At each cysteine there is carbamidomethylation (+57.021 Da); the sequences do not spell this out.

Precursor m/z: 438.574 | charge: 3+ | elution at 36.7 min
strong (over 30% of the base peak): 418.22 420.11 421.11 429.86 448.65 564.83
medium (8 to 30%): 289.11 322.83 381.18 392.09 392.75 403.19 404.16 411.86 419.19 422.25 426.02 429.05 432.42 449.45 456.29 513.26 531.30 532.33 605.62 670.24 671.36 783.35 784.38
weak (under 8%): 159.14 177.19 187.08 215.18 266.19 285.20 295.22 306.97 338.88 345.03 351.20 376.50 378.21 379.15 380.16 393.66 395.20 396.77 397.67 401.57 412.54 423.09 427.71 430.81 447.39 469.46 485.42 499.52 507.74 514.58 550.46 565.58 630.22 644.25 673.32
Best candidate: N(+0.98)AIGVVDLIENR
Match probability: 0.95
Not ruled out: none in contention
Mods: deamidation on N1
Formula: C56H96N16O20
Calculated monoisotopic mass: 1312.6987 Da
Matched intensity: 47%
Cleavages seen: 8 of 11
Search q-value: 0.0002
Source protein: Argininosuccinate synthase (argG, A0A1H0N1J3)
Protein positions: 253-264
Taxon: Eubacterium limosum
Measured neutral mass: 1312.700 Da
Assignments: 159.14 [a2] | 187.08 [b2] | 289.11 [y2] | 322.83 [y5 2+] | 380.16 [y6 2+] | 392.09 [b8 2+] | 418.22 [y3] | 419.19 [y3 M+1] | 429.86 [y7 2+] | 448.65 [b9 2+] | 456.29 [b5] | 507.74 [y9 2+] | 513.26 [b10 2+ or y4-H2O] | 531.30 [y4] | 532.33 [y4 M+1] | 670.24 [b7] | 783.35 [b8] | 784.38 [b8 M+1]

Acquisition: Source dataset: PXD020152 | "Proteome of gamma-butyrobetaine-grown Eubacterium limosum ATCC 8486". Biological source: Eubacterium limosum. Conditions of this sample: strain: ATCC 8486; genome: CP019962.1; material: cells; treatment: gamma-butyrobetaine as growth substrate; dose: 50 mM; medium: defined anaerobic low salt medium. Digestion was done with trypsin. Instrument of acquisition: Orbitrap Fusion. Fragment m/z values are accurate only to about 0.5.